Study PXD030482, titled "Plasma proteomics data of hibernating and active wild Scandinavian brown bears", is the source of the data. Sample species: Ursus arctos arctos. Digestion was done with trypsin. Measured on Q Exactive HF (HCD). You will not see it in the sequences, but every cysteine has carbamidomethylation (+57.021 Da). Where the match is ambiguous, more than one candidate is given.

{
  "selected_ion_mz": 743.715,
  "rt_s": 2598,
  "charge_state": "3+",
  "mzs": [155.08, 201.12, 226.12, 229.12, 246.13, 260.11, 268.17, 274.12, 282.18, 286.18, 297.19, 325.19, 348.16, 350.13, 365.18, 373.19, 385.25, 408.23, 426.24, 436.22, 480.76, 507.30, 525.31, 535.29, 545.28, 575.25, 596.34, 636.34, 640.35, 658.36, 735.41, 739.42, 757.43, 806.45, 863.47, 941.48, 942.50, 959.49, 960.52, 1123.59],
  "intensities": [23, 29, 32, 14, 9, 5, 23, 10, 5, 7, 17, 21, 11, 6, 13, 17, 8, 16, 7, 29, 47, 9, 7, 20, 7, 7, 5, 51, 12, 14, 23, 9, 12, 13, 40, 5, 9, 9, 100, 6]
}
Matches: {"ATLVCLVSDFYPGAVTVAW(diox)K": "very likely"}
PTMs: dioxidation on W19
Formula: C103H157N23O30S
Bonds covered: 15 of 19
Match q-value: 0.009
Observed mass: 2228.123 Da
Order not shown by the fragments: A1-L3, S8-D9, W19-K20
What each peak is:
155.08	b2-H2O+
201.12	int. VT
226.12	int. PGA
246.13	int. CL-CO
260.11	int. VC
268.17	b3-H2O+
274.12	int. CL
286.18	b3+
325.19	int. PGAV
348.16	y2-NH3+
350.13	int. SDF
365.18	y2+
373.19	int. LVC
385.25	b4+
426.24	int. PGAVT
436.22	y3+
480.76	y9++
525.31	int. PGAVTV
535.29	y4+
545.28	b5+
636.34	y5+
640.35	b6-H2O+
658.36	b6+
735.41	y6+
739.42	b7-H2O+
757.43	b7+
806.45	y7+
863.47	y8+
941.48	b9-H2O+
959.49	b9+
960.52	y9+
1123.59	y10+